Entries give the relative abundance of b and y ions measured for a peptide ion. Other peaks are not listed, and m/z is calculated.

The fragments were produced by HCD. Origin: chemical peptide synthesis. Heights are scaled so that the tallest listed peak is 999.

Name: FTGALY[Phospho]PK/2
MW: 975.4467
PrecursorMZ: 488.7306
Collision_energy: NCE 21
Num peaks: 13
244.17 70 y2
249.12 410 b2
306.14 20 b3
364.67 10 y6++
377.18 50 b4
415.20 80 y7++
487.20 90 y3
490.27 20 b5
600.28 150 y4
671.32 60 y5
728.34 999 y6
733.30 30 b6
829.39 170 y7

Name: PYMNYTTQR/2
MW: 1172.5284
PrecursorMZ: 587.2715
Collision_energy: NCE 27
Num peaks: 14
175.12 40 y1
261.12 549 b2
303.18 30 y2
392.16 110 b3
404.23 70 y3
457.21 10 y7++
505.27 230 y4
506.21 70 b4
538.75 40 y8++
668.34 230 y5
669.27 20 b5
782.38 500 y6
913.42 999 y7
1076.48 370 y8

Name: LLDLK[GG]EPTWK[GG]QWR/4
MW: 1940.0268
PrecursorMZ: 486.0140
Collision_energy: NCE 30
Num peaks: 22
175.12 270 y1
227.18 589 b2
245.13 60 y3++
342.20 320 b3
361.20 370 y2
366.20 100 y4++
372.53 50 y7+++
455.29 40 b4
459.24 220 y5++
489.26 829 y3
496.26 50 y9+++
509.76 60 y6++
558.29 999 y7++
622.81 50 y8++
731.39 490 y4
743.88 220 y9++
800.42 80 y10++
826.47 50 b6
917.47 370 y5
1018.52 160 y6
1115.57 240 y7
1244.62 50 y8